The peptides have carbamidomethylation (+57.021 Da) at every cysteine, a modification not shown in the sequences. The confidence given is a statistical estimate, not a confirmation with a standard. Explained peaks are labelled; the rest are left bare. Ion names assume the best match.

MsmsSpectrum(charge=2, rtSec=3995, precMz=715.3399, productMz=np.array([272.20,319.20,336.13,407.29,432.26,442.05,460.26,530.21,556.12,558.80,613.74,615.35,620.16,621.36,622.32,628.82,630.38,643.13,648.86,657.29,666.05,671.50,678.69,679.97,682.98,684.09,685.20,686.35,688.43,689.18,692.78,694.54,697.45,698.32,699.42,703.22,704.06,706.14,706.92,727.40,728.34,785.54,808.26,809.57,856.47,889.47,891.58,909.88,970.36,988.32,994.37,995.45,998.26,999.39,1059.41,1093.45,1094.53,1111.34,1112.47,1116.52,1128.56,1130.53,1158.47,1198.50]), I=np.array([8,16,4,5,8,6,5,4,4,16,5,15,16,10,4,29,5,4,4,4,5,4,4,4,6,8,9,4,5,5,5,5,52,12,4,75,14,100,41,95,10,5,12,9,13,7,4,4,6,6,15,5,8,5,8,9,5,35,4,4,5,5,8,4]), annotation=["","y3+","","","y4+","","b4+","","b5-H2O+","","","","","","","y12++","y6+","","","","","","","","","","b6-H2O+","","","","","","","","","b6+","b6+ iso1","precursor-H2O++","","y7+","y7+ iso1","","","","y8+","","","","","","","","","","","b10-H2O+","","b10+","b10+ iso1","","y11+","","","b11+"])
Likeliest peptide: (+42.01)-MQGTNEPPTISGR
ID confidence: 99%
Molecular formula: C58H96N18O22S
Mass error: -1.0 ppm
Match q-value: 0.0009
Protein: Uncharacterized protein (A0A8W8HLD2)
Taxon: Magallana gigas
Observed mass: 1428.665 Da
Residues whose order the peaks leave open: G3-T4, P8-T9, G12-R13

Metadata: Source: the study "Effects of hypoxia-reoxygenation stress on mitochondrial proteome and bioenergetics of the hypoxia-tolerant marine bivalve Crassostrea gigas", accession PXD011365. Organism: Magallana gigas. Recorded for this sample: material: gill mitochondria; extract: phosphoprotein-enriched mitochondrial proteins. enzyme=trypsin. Which fragmentation method? CID. Fragment masses are of low resolution, good to about 0.5 m/z.